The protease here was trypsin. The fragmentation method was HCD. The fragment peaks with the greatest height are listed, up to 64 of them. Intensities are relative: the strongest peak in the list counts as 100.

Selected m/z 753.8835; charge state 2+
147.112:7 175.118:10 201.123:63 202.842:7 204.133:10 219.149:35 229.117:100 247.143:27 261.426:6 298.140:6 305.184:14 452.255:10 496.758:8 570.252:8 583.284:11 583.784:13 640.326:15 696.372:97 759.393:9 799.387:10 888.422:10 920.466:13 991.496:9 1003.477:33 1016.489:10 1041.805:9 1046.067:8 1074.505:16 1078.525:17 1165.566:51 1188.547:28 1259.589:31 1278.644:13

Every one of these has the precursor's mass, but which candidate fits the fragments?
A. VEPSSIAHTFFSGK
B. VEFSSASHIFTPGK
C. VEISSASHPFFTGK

C = VEISSASHPFFTGK.

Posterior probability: 99%
Fragment ions:
147.112,y(1)
201.123,a(2)
204.133,y(2)
229.117,b(2)
305.184,y(3)
452.255,y(4)
583.284,y(11)^2
583.784,y(11)^2 isotope
696.372,y(6)
920.466,y(8)
991.496,y(9)
1078.525,y(10)
1165.566,y(11)
1278.644,y(12)
Probably mixed in: FVANADEEVVAADR, 2+, precursor 753.37. Ions: y(1) 175.118, b(2) 247.143, y(7) 759.393, b(10) 1074.505, y(11) 1188.547, y(12) 1259.589